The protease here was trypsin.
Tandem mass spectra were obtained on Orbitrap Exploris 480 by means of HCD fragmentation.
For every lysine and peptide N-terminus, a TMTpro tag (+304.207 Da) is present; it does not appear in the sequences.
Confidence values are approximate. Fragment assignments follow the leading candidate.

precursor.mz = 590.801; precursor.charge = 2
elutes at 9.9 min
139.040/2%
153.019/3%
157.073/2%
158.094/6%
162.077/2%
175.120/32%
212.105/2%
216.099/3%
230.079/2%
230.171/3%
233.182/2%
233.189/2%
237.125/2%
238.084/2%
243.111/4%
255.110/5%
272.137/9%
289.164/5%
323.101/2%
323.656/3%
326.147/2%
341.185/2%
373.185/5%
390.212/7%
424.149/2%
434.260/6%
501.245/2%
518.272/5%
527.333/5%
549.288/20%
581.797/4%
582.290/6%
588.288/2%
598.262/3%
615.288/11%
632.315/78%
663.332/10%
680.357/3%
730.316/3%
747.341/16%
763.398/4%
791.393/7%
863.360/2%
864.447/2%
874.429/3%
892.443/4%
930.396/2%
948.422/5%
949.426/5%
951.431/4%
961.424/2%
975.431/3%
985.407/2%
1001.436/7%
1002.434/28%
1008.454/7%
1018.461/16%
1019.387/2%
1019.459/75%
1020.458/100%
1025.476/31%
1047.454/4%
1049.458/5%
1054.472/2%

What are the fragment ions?
632.315 (y(5)) | 175.120 (y(1)) | 549.288 (b(2)) | 747.341 (y(6)) | 615.288 (y(5)-NH3) | 663.332 (b(3)) | 272.137 (y(2)-NH3) | 791.393 (b(4)) | 390.212 (y(3)) | 434.260 (b(1)) | 158.094 (y(1)-NH3) | 582.290 (p-NH3^2) | 373.185 (y(3)-NH3) | 289.164 (y(2)) | 518.272 (y(4)) | 581.797 (p-H2O^2) | 763.398 (a(4)) | 892.443 (b(5)) | 730.316 (y(6)-NH3) | 874.429 (b(5)-H2O) | 501.245 (y(4)-NH3) | 864.447 (a(5))

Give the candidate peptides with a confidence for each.
EDNQTNR (99%)